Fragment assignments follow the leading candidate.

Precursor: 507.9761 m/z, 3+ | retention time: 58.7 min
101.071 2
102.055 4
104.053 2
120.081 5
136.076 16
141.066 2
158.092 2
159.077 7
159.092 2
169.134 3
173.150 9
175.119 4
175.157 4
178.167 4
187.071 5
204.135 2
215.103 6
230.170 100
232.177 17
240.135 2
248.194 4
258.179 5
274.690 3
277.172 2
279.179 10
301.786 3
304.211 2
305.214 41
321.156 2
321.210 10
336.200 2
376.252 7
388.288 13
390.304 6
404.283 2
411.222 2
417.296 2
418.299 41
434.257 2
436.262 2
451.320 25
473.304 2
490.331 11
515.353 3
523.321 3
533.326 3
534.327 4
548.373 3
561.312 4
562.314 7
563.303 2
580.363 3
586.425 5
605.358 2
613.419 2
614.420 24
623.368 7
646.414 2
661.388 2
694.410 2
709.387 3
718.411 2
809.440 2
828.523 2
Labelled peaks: y1 +K(tmtpro) = 451.320 | y3 +DG = 623.368 | y4 +A = 694.410 | y5 +D = 809.440 | b1 +(tmtpro)-L = 418.299 | b2 +P = 515.353 | b3 +V = 614.420 | b5 +VD = 828.523 | y2-H2O = 490.331 | y3-H2O = 605.358 | a1 = 390.304 | a3 = 586.425 | internal PVVD = 411.222 | whole tag = 305.214
Candidate peptides: {"(tmtpro)-LPVVDADGK(tmtpro)": "very strong"}
PTMs: a TMTpro tag on the N-terminus and a TMTpro tag on K9 | Calculated monoisotopic mass: 1520.9059 Da | Explained intensity: 36% | Neutral mass: 1520.906 Da | Stretches of unproven order: D7-G8

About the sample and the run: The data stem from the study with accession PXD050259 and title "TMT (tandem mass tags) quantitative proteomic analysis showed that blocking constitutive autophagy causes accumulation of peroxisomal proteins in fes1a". Sample species: Arabidopsis thaliana. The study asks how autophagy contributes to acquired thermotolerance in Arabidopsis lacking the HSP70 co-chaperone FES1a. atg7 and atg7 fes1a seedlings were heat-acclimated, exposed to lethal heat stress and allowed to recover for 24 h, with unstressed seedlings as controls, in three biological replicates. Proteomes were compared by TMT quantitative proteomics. Recorded for this sample: material: seedlings; medium: MS solid medium. The digest was prepared with trypsin. Fragmentation by HCD; spectra measured on Q Exactive HF.